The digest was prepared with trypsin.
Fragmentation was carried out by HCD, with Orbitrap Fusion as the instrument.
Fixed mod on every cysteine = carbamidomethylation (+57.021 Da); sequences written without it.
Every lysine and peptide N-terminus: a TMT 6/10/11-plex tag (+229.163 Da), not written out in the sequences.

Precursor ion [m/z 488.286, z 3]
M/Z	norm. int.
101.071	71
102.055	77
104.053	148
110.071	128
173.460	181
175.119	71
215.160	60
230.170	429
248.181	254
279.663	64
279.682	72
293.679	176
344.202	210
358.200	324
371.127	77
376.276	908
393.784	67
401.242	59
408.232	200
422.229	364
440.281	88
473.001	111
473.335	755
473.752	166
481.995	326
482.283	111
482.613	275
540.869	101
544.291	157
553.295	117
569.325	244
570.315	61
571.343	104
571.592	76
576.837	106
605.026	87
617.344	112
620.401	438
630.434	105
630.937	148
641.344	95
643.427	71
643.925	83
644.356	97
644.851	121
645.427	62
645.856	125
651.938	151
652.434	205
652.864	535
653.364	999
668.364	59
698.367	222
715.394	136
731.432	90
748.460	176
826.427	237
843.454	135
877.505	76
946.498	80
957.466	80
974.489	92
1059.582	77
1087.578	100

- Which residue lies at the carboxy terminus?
  Lysine, symbol K.

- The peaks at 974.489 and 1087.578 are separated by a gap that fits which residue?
  Difference 113.089, in line with leucine or isoleucine (L/I) (residue mass 113.084).

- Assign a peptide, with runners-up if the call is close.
  RAEEQMLK
Match confidence: 99%

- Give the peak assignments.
  101.071: Q immonium
102.055: E immonium
104.053: M immonium
230.170: tag ion
293.679: b3++
358.200: b4++
376.276: y1+
422.229: b5++
440.281: b2-NH3+
482.283: precursor-H2O+++
482.613: precursor-NH3+++
544.291: b7++
569.325: b3-NH3+
620.401: y3+
698.367: b4-NH3+
715.394: b4+
731.432: y4-NH3+
748.460: y4+
826.427: b5-NH3+
843.454: b5+
877.505: y5+
946.498: a6+
957.466: b6-NH3+
974.489: b6+
1059.582: a7+
1087.578: b7+

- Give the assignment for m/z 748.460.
  m/z 748.460: y4+, the last 4 residues (QMLK), charge 1+.

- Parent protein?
  Eukaryotic translation initiation factor 3 subunit A (EIF3A, Q14152), residues 817 to 824.

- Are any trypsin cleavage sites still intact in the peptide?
  Cleavage did not occur after R1; the total is 1.